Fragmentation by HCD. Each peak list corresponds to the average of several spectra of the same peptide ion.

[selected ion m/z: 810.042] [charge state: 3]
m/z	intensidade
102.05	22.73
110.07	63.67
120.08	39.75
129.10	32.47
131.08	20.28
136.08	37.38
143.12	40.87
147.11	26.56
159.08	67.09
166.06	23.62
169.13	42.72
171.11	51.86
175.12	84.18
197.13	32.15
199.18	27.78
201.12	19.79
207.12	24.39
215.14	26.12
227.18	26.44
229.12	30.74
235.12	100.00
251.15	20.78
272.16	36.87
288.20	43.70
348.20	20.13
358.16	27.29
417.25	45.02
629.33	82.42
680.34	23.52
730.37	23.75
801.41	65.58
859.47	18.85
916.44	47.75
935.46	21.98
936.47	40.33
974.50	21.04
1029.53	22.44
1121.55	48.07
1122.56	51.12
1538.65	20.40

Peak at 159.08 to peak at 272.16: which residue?
Gap of 113.08 observed, consistent with residue mass 113.08 for leucine or isoleucine (L/I).

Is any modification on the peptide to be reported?
Yes, as follows: glutathionylation on C11.

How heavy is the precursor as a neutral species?
2427.104 Da, i.e. (m/z − 1.00728) × 3.

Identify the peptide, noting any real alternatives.
TGLEAAPHLTC[+305.0682]IDATPDELR
How sure: 0.99

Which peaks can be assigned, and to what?
235.12 internal-PH; 175.12 y1; 629.33 y5; 159.08 b2; 801.41 y7; 110.07 imm(H); 171.11 internal-GL; 916.44 y8; 417.25 y3; 288.20 y2; 143.12 internal-GL-28; 272.16 b3; 197.13 internal-LT-18; 229.12 internal-ID; 358.16 internal-DEL; 215.14 internal-LT; 207.12 internal-PH-28; 730.37 y6; 102.05 imm(E); 1029.53 y9; 251.15 internal-HL; 1538.65 y11; 131.08 a2; 348.20 internal-PHL; 201.12 internal-ID-28

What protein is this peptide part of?
5,10-methylenetetrahydrofolate reductase (metF, P0AEZ1), residues 81 to 100.

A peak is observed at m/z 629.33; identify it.
The identity of the m/z 629.33 peak is y5: the last 5 residues (PDELR), charge 1+.